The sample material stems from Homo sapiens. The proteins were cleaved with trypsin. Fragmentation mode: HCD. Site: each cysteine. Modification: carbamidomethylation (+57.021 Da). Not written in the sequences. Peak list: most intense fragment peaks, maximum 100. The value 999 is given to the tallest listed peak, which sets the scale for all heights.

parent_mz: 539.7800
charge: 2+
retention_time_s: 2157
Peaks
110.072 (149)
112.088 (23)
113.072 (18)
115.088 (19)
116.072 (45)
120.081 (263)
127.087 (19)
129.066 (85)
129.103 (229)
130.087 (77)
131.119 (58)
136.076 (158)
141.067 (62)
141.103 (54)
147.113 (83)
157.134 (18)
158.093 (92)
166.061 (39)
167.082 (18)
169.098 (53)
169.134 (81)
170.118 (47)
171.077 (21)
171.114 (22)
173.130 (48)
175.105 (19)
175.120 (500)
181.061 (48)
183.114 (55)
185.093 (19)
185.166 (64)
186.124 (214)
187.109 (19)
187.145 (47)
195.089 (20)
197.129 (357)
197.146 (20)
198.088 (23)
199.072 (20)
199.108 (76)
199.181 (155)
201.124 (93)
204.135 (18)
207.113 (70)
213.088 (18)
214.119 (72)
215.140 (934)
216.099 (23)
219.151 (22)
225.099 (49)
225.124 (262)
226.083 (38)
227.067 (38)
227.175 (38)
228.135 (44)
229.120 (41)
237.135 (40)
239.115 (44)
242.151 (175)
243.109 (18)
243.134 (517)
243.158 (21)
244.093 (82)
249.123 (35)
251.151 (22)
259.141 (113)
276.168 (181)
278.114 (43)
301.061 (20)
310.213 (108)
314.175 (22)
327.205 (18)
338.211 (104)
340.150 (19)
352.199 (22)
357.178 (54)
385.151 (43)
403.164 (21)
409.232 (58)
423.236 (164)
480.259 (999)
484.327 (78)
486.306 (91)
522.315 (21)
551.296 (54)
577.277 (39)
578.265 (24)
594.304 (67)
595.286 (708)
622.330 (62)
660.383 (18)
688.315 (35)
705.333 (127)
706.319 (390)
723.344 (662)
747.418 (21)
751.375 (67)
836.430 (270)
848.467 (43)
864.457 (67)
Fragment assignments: [(112.088, "imm. R-NH3"), (120.081, "imm. F"), (158.093, "y1-NH3"), (175.120, "y1"), (199.181, "int. LI-CO"), (215.140, "a2"), (216.099, "int. QN(deam)-CO"), (225.124, "b2-H2O"), (227.175, "int. LI"), (242.151, "int. IQ"), (243.134, "b2"), (244.093, "int. QN(deam)"), (249.123, "int. FT"), (259.141, "y2-NH3"), (276.168, "y2"), (338.211, "b3-H2O"), (357.178, "int. IQN(deam)"), (423.236, "y3"), (480.259, "y4"), (577.277, "y5-H2O"), (578.265, "y5-NH3"), (595.286, "y5"), (705.333, "y6-H2O"), (706.319, "y6-NH3"), (723.344, "y6"), (836.430, "y7")]
Best match: ELIQN(deam)GFTR
Confidence in the match: 99%
Next best: none found
Formula: C47H75N13O16 | Theoretical neutral mass: 1077.5455 Da | Backbone bonds with an ion: 7 of 8 | Precursor neutral mass: 1077.545 Da | Residues whose order the peaks leave open: E1-L2